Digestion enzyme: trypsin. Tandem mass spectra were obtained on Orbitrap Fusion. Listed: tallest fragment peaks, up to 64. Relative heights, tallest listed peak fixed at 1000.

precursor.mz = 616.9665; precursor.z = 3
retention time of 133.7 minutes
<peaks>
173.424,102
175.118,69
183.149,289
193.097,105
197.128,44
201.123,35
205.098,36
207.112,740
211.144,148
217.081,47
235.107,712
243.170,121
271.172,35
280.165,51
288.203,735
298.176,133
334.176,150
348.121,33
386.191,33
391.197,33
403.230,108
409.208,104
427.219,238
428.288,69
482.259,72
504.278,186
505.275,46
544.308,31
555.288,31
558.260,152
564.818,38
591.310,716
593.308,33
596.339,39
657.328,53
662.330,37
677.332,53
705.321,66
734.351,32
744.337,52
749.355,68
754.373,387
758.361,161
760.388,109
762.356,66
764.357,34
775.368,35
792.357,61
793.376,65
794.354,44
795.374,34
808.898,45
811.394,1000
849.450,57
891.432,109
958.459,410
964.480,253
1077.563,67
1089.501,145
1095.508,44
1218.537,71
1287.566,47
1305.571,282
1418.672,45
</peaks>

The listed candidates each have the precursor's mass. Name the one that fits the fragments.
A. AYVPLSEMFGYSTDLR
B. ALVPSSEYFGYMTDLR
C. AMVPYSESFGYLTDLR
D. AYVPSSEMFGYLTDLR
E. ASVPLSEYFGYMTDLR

Answer: A
Looking at matched b and y ions, we get 19 for A, 4 for B, 4 for C, 8 for D and 4 for E.

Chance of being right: 99%
Interpreted peaks: 175.118: y1, 183.149: internal PL-CO, 197.128: internal VP, 201.123: internal LS, 205.098: internal FG, 207.112: a2, 211.144: internal PL, 217.081: internal SE, 235.107: b2, 280.165: internal PLS-H2O, 288.203: y2, 298.176: internal PLS, 334.176: b3, 348.121: internal SEM, 403.230: y3, 427.219: internal PLSE, 504.278: y4, 544.308: b5, 558.260: internal PLSEM, 591.310: y5, 749.355: y13-H2O 2+, 754.373: y6, 758.361: y13 2+, 760.388: b7, 793.376: y7-H2O, 811.394: y7, 891.432: b8, 958.459: y8, 1089.501: y9, 1095.508: b10, 1218.537: y10, 1287.566: y11-H2O, 1305.571: y11, 1418.672: y12